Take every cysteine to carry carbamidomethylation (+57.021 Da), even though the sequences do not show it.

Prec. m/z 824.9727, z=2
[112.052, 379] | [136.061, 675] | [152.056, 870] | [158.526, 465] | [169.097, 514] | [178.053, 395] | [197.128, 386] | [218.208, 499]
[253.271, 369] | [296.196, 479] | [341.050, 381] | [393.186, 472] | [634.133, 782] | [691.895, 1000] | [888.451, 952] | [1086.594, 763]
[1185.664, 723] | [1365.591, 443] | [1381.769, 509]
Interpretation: APVPVVVVGNLTAGGNGK
Certainty: 0.90
Other candidates: none
Mods: none; Formula: C73H125N21O22; Theoretical neutral mass: 1647.9308 Da; Precursor mass error: +0.0 ppm; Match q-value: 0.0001; Neutral mass: 1647.931 Da
Peak annotations:
mz,ion
169.10,b(2)
296.20,internal VPV
888.45,y(10)
1086.59,y(12)
1185.66,y(13)
1381.77,y(15)

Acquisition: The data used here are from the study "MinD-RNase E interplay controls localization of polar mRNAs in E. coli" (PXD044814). The sample was taken from Escherichia coli. The sample: strain: chi1488 (minicell-producing); material: minicells (cell poles); extract: anti-GFP pull-down of MS2-GFP-bound RNA, on-bead tryptic digest. Protease used: trypsin. For these measurements the instrument was Q Exactive Plus. Fragment peaks have been charge-reduced to 1+ wherever their charge could be determined.